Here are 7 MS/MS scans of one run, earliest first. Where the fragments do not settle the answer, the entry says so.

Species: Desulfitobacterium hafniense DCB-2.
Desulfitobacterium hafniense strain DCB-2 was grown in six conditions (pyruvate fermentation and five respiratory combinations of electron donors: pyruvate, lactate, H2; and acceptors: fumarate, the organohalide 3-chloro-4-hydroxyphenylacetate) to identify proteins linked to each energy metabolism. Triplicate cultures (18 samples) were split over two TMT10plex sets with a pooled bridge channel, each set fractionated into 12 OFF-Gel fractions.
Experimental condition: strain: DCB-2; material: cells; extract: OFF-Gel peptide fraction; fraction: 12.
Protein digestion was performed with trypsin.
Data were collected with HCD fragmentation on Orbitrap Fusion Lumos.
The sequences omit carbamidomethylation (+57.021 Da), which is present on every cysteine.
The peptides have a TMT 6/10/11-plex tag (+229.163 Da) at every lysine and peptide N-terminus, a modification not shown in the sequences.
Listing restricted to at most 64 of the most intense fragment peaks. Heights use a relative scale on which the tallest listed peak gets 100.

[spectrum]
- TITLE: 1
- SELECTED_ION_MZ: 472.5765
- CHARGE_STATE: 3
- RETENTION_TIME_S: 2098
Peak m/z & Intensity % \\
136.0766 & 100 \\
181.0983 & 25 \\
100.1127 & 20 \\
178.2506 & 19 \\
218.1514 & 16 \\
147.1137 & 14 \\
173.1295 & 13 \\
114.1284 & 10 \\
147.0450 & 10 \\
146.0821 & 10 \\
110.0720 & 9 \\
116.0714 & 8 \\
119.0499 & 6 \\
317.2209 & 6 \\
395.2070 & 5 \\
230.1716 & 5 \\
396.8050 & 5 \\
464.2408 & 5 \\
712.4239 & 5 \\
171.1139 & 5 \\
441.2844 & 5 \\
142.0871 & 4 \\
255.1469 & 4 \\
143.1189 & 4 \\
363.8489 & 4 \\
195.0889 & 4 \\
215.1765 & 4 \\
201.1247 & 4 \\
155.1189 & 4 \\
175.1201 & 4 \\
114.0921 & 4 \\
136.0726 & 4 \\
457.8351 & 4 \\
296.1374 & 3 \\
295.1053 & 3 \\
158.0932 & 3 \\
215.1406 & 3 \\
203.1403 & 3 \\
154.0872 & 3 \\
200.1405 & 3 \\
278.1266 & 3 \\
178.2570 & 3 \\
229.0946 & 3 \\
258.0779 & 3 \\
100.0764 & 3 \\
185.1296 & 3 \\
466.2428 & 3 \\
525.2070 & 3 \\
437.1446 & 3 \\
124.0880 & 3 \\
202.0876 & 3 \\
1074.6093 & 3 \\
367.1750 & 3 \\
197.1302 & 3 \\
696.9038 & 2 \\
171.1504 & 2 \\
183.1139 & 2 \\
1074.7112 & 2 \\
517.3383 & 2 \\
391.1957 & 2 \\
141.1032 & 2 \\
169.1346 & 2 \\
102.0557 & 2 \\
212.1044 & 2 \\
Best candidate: not identified

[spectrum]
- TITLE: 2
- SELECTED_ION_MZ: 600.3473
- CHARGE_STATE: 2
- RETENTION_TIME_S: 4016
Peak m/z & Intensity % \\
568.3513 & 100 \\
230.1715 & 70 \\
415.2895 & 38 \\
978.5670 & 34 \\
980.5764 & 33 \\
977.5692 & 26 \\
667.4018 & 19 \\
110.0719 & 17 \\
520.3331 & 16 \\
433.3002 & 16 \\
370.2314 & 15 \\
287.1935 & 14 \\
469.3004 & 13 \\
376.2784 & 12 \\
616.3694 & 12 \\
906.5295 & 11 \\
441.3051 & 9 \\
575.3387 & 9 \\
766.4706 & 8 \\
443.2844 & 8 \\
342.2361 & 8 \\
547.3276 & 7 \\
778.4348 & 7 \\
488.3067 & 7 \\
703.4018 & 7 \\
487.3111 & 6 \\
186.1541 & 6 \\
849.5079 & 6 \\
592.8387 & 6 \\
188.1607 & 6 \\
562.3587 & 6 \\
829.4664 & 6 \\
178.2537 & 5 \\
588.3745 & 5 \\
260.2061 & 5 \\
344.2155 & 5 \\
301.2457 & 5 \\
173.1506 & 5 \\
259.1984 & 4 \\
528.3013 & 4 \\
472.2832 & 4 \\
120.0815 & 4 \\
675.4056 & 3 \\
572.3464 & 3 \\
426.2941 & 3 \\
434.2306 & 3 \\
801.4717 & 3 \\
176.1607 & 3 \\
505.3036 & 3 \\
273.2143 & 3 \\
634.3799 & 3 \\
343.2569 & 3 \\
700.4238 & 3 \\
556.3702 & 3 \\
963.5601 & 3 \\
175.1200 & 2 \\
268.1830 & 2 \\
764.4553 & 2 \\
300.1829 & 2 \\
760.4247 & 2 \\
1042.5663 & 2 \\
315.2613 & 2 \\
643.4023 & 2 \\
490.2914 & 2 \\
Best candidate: GM[+15.9949]VFSGK (prob. 0.80)
Annotated peaks:
376.28	y1 +K
433.30	y2 +G
520.33	y3 +S
667.40	y4 +F
766.47	y5 +V
287.19	b1 +G
434.23	b2 +M[+15.9949]
415.29	y2-H2O
849.51	y6-CH4SO
370.23	b2-CH4SO
469.30	b3-CH4SO
616.37	b4-CH4SO
703.40	b5-CH4SO
760.42	b6-CH4SO
259.20	a1
505.30	a3
568.35	p-CH4SO²⁺
120.08	F immonium
230.17	tag ion

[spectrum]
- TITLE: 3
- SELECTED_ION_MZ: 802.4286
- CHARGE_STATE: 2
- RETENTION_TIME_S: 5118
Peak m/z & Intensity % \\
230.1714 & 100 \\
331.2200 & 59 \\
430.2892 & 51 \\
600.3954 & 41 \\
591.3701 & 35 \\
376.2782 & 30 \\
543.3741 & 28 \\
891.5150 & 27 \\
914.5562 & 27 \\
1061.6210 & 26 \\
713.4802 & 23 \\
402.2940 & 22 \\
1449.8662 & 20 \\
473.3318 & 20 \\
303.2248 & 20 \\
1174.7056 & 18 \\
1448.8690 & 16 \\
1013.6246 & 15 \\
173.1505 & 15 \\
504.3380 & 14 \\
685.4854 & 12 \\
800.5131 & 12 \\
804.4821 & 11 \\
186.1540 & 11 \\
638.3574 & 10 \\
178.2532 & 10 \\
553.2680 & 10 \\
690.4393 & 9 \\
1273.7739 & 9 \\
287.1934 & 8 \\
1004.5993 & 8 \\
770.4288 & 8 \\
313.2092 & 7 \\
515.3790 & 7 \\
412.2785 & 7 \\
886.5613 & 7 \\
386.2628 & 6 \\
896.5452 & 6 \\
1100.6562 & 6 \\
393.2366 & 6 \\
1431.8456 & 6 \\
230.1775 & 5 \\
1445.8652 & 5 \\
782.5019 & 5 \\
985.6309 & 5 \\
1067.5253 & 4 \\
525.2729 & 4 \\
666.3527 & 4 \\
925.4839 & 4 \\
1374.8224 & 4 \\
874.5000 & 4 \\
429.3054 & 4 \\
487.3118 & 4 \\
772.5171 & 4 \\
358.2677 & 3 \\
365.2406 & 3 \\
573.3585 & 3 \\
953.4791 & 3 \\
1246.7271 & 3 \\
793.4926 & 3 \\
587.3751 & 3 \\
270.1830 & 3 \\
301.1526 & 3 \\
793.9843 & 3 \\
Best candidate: YCIM[+15.9949]GFNPK (prob. 0.70)
Annotated peaks:
376.28	y1 +K
473.33	y2 +P
587.38	y3 +N
393.24	b1 +Y
553.27	b2 +C
666.35	b3 +I
358.27	y1-H2O
874.50	y6-CH4SO
953.48	b6-CH4SO
1067.53	b7-CH4SO
365.24	a1
525.27	a2
638.36	a3
770.43	p-CH4SO²⁺
230.17	tag ion
Probable co-eluting peptide: TVLGLSNVSQK [z=2] - b2 430.29, y2 504.34, b3 543.37, y3 591.37, b4 600.40, y4 690.44, b5 713.48, b6 800.51, y5 804.48, y6 891.52, b7 914.56, y7 1004.60, b8 1013.62, y8 1061.62, b9 1100.66, y9 1174.71, y10 1273.77

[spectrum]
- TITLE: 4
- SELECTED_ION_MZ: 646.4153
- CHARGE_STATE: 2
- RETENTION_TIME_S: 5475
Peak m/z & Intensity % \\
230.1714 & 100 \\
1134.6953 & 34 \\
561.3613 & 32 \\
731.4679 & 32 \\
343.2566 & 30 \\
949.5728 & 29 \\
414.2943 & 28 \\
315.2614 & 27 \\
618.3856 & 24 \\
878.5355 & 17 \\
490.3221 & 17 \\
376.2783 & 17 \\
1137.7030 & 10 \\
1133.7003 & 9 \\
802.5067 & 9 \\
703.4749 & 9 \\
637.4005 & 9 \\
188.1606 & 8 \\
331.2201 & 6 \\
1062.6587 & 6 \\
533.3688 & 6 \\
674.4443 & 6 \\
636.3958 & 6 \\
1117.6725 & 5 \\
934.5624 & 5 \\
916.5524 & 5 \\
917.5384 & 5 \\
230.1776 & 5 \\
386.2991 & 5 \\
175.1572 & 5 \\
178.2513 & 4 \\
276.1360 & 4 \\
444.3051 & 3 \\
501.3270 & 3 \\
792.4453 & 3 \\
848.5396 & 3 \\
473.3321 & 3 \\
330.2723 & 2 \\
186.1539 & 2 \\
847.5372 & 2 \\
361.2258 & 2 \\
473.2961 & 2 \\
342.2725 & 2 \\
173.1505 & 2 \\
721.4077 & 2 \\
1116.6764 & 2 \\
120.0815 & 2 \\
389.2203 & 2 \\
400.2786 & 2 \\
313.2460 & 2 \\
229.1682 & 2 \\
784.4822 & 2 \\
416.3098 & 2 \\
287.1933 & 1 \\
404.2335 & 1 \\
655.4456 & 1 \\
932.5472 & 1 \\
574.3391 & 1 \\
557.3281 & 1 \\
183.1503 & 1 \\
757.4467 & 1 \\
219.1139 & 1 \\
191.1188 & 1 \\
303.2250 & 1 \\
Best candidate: unknown

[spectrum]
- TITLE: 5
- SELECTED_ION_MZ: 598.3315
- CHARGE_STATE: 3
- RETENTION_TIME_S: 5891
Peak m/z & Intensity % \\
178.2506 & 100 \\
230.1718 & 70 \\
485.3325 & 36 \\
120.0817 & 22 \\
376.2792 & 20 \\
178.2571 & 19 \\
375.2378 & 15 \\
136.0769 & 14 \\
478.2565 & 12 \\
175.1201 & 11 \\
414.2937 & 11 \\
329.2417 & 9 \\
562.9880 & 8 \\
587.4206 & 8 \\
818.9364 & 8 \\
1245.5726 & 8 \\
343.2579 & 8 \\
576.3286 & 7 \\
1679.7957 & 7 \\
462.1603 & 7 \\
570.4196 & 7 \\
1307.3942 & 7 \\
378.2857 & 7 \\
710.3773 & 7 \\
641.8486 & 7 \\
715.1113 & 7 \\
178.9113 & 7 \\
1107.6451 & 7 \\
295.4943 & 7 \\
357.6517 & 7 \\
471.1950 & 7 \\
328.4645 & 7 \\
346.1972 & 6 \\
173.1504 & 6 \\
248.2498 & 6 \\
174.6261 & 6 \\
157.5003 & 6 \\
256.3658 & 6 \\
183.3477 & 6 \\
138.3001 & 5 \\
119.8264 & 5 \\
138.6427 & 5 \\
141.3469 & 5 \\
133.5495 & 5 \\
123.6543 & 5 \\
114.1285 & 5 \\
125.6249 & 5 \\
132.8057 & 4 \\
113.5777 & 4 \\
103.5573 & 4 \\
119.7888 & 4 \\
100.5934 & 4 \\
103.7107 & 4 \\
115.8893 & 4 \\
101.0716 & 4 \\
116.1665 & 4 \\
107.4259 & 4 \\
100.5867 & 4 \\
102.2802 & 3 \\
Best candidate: unassigned

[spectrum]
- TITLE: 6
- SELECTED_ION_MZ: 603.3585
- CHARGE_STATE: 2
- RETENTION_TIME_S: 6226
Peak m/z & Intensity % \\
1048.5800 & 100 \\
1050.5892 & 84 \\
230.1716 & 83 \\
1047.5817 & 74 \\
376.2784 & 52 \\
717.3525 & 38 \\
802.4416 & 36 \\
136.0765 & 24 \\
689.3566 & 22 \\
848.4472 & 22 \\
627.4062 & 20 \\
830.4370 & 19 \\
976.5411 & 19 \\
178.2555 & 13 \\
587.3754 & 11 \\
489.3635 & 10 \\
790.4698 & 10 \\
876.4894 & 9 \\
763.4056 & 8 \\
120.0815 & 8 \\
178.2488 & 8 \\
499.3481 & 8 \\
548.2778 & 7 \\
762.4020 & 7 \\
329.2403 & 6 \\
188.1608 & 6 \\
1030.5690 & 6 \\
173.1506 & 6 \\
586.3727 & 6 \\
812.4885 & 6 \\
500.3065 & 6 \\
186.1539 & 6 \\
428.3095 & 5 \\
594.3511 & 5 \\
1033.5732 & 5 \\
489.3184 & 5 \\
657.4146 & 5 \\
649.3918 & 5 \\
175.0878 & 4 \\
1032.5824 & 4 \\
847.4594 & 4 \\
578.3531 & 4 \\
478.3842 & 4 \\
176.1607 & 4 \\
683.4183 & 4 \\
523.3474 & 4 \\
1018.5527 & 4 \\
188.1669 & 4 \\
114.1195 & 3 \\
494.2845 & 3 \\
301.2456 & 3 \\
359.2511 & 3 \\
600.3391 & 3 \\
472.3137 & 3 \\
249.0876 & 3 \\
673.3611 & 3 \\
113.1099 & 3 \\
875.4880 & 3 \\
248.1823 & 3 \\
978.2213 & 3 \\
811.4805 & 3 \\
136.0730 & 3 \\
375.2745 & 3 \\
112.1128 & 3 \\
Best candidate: unknown

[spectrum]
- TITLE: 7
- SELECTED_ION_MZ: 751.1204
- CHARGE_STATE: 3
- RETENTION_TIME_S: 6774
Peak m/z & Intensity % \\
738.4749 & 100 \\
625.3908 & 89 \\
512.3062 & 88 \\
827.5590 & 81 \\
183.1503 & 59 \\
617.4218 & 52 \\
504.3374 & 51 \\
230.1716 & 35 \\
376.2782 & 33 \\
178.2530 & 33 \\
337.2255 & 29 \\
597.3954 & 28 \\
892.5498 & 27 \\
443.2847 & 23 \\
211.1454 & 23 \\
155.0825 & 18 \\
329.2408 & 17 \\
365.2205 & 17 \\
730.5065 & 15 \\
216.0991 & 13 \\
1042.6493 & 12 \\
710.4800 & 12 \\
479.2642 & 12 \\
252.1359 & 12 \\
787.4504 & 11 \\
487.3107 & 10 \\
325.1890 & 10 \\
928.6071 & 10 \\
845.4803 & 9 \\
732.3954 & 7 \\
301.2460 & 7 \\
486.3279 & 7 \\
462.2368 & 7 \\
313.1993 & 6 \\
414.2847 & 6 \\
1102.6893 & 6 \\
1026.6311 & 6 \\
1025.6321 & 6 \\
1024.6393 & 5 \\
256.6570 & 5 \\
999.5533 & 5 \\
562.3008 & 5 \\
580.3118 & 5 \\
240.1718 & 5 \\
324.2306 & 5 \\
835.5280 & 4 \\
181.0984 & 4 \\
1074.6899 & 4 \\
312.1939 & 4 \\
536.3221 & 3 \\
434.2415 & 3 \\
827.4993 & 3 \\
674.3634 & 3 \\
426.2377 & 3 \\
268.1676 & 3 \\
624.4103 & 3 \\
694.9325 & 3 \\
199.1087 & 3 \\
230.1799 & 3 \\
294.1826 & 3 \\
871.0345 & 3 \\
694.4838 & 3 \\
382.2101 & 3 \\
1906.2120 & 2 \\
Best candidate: no reliable match